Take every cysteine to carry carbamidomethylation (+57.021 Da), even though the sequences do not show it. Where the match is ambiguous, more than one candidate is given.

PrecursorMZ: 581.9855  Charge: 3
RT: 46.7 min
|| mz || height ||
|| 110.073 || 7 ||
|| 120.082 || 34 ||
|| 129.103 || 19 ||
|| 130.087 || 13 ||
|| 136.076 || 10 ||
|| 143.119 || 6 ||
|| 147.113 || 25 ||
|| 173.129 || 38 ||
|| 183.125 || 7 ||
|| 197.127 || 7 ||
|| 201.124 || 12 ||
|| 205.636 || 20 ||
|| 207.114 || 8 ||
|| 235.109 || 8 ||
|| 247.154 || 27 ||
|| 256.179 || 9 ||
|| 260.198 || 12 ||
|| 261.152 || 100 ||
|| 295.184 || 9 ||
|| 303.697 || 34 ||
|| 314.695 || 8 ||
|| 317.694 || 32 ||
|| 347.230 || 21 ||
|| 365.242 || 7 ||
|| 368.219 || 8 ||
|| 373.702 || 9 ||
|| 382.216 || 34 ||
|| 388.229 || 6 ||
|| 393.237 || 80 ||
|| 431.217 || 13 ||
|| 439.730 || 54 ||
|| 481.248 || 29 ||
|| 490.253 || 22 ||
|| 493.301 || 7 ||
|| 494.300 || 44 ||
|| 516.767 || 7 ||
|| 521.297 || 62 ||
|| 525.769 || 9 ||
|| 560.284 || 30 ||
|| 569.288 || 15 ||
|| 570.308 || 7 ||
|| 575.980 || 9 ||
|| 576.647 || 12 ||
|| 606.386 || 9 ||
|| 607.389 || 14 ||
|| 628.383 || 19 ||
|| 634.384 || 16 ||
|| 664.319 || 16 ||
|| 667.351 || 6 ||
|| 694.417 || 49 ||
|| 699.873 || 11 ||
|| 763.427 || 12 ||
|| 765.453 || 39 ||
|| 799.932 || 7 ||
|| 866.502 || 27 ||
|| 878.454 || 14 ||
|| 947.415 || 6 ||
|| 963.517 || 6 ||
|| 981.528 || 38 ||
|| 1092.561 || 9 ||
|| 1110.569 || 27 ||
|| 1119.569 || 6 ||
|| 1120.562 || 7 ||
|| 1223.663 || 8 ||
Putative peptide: RVHQLEDTASIFSLK
Probability correct: 0.99
Competing matches: none in contention
Molecular formula: C77H126N22O24 | Calculated monoisotopic mass: 1742.9315 Da | Cleavages seen: 13 of 14 | Species: Homo sapiens | Observed mass: 1742.935 Da
Matched peaks:
- b4^2, 261.152
- b3, 393.237
- b4, 521.297
- b7^2, 439.730
- y6, 694.417
- y4, 494.300
- y7, 765.453
- y9, 981.528
- SI-28 internal, 173.129
- b6^2, 382.216
- F immonium, 120.082
- b5^2, 317.694
- b10-18^2, 560.284
- b8-18^2, 481.248
- y10, 1110.569
- y8, 866.502
- y1, 147.113
- b8^2, 490.253
- y3, 347.230
- y1-18, 129.103
- b5, 634.384
- b10^2, 569.288
- y5, 607.389
- b7, 878.454
- y1-17, 130.087
- b7-17^2, 431.217
- SI internal, 201.124
- b6, 763.427
- y2, 260.198
- b2, 256.179
- y10-18, 1092.561
- a5, 606.386
- b9^2, 525.769
- prec-18^3, 575.980
- b6-17^2, 373.702
- FS-28 internal, 207.114
- FS internal, 235.109
- y11, 1223.663
- H immonium, 110.073
- b9-18^2, 516.767
- a3, 365.242
- a4, 493.301
- b10-18 iso1, 1120.562
- b10-18, 1119.569
- y12-18^2, 667.351
- y9-18, 963.517

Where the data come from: Organism of origin: Homo sapiens. The method of fragmentation was HCD.